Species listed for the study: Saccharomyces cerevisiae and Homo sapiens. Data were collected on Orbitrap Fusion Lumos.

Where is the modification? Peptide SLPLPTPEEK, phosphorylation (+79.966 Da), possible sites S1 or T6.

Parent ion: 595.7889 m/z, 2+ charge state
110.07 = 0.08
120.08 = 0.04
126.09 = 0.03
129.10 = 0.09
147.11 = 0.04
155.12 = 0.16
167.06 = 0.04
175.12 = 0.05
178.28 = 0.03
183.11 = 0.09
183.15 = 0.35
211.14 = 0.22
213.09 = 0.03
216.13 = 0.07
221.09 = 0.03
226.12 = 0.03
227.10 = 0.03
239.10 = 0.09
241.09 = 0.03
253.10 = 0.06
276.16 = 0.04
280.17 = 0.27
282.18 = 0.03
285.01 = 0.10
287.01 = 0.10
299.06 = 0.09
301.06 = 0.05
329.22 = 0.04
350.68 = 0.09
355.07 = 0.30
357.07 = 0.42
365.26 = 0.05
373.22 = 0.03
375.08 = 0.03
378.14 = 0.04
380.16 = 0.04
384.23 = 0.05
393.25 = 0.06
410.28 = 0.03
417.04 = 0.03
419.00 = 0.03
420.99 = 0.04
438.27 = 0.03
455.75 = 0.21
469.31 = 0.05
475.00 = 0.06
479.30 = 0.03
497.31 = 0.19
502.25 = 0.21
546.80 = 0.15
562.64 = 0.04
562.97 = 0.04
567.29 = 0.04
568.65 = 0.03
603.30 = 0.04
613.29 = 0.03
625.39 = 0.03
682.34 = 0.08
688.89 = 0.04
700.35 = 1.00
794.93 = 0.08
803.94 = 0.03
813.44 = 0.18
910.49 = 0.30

S1 carries the modification: S(+79.97)LPLPTPEEK. What is seen for y8++ at 455.75, y6+ at 700.35 and y8+ at 910.49 fits S1 and does not fit T6.

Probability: 99%
Peak labels:
m/z 147.11: y1+
m/z 276.16: y2+
m/z 502.25: y4+
m/z 603.30: y5+
m/z 700.35: y6+
m/z 350.68: y6++
m/z 813.44: y7+
m/z 910.49: y8+
m/z 455.75: y8++
m/z 378.14: b3+
m/z 129.10: y1-H2O+
m/z 682.34: y6-H2O+
m/z 183.11: b2-H3PO4+
m/z 280.17: b3-H3PO4+
m/z 393.25: b4-H3PO4+
m/z 253.10: a2+
m/z 546.80: prec-H3PO4++
m/z 183.15: LP-CO internal
m/z 211.14: LP internal
m/z 227.10: PE internal